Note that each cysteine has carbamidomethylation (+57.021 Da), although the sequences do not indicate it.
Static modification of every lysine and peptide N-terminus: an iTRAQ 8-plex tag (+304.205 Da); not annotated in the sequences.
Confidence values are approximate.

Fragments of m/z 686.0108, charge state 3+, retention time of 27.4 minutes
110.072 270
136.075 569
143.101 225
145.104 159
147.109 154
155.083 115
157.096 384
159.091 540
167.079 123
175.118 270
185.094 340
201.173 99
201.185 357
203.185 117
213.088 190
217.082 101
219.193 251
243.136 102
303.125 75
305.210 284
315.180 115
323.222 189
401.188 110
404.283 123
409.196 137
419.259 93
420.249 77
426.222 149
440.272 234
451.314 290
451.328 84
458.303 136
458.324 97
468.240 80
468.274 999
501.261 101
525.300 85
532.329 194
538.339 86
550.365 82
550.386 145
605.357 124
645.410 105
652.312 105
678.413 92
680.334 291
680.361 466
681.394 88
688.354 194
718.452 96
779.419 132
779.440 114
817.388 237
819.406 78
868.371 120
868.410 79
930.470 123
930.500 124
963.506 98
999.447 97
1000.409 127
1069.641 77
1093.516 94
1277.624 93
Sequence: YPDVPSYLEYVHNR, probability 0.99
Modifications: only the fixed ones
Precursor mass error: -12.8 ppm
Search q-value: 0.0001
Neutral mass: 2055.011 Da
Assignments: immonium H at 110.072 | immonium Y at 136.075 | y1 at 175.118 | cleaved tag at 305.210 | y6²⁺ at 409.196 | y3 at 426.222 | b1 at 468.274 | p-NH3³⁺ at 680.334 | b3 at 680.361 | y5 at 688.354 | b4 at 779.419 | y6 at 817.388 | y7 at 930.470 | b6 at 963.506 | y10 at 1277.624

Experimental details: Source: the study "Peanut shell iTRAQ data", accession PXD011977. The sample comes from Arachis hypogaea. Sample details: run type: fraction series; material: shell; extract: high-pH reversed-phase peptide fraction; itraq channels: mixed treatment conditions. Digestion: trypsin. Data were collected on TripleTOF 5600.